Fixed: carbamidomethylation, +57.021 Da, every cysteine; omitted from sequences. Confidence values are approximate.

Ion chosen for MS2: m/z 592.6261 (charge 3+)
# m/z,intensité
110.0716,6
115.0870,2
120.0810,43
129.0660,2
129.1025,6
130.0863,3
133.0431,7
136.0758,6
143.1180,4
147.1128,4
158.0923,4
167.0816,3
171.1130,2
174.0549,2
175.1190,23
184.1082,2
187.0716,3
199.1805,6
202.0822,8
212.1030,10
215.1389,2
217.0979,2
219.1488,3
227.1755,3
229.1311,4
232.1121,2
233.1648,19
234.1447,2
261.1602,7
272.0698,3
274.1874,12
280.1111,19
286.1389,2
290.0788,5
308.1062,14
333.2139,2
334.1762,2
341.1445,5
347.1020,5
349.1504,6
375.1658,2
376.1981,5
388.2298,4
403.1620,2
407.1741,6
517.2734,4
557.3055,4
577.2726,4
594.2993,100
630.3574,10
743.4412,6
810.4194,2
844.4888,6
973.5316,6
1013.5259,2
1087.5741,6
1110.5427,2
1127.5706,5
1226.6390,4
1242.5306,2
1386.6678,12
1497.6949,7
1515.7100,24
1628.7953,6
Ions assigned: 175.1190 = y1, 274.1874 = y2, 557.3055 = y5, 1013.5259 = y8, 1127.5706 = y9, 1226.6390 = y10, 1386.6678 = y11, 1515.7100 = y12, 1628.7953 = y13, 261.1602 = b2, 158.0923 = y1-NH3, 810.4194 = y7-NH3, 1110.5427 = y9-NH3, 1497.6949 = y12-H2O, 233.1648 = a2, 286.1389 = internal GEV, 403.1620 = internal LEC, 120.0810 = Imm-F, 133.0431 = Imm-C(cam)
Best candidate: FLECVNWNRPGEVR
Match confidence: 0.99
Chemical formula: C78H118N24O22S; Monoisotopic mass: 1774.8573 Da; Precursor error: -0.5 ppm; Explained intensity: 38%; Backbone bonds with an ion: 9 of 13; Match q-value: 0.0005; Order not fixed by the main ion series: W7-R9, P10-E12

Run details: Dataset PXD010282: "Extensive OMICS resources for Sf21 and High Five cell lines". The study covers Spodoptera frugiperda and Trichoplusia ni. The sample: strain: Sf21; material: cells; extract: tryptic peptides, high pH reversed-phase prefractionated; method: MaxQuant Andromeda peak list, HCD FTMS. Proteolytic enzyme: trypsin. Note that fragments of known charge are reported as if singly charged.